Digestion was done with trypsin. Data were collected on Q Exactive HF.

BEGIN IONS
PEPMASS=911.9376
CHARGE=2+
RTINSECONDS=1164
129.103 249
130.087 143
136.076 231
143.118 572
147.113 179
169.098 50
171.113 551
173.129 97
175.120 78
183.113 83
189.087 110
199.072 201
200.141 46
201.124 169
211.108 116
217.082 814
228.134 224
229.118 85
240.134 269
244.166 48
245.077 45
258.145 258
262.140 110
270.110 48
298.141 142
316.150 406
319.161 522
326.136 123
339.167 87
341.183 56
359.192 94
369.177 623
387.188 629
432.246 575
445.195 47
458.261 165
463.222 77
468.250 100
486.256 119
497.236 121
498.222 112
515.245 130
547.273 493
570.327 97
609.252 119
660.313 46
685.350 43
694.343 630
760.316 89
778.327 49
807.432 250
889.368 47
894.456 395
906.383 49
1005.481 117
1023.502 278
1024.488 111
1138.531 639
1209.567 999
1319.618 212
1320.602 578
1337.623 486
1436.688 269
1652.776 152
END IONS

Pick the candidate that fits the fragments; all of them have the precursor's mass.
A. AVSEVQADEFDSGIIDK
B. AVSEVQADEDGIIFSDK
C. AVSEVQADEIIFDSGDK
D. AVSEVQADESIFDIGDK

Answer: D
Matched b and y ions per candidate: 14 for A, 14 for B, 15 for C and 19 for D.

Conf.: high
Labelled peaks: 129.103 -> y1-H2O, 130.087 -> y1-NH3, 143.118 -> a2, 147.113 -> y1, 171.113 -> b2, 173.129 -> internal SI-CO, 183.113 -> internal SI-H2O, 189.087 -> internal SE-CO, 199.072 -> internal SE-H2O, 200.141 -> internal VQ-CO, 201.124 -> internal SI, 211.108 -> internal EV-H2O, 217.082 -> internal SE, 228.134 -> internal VQ, 229.118 -> internal EV, 240.134 -> b3-H2O, 245.077 -> internal DE, 258.145 -> b3, 262.140 -> y2, 298.141 -> internal VSE-H2O, 316.150 -> internal VSE, 319.161 -> y3, 359.192 -> a4, 369.177 -> b4-H2O, 387.188 -> b4, 432.246 -> y4, 445.195 -> internal DESI, 458.261 -> a5, 463.222 -> internal SIFD, 468.250 -> b5-H2O, 486.256 -> b5, 547.273 -> y5, 660.313 -> y12-H2O++, 685.350 -> b7, 694.343 -> y6, 807.432 -> y7, 894.456 -> y8, 1005.481 -> y9-H2O, 1023.502 -> y9, 1138.531 -> y10, 1209.567 -> y11, 1319.618 -> y12-H2O, 1320.602 -> y12-NH3, 1337.623 -> y12, 1436.688 -> y13, 1652.776 -> y15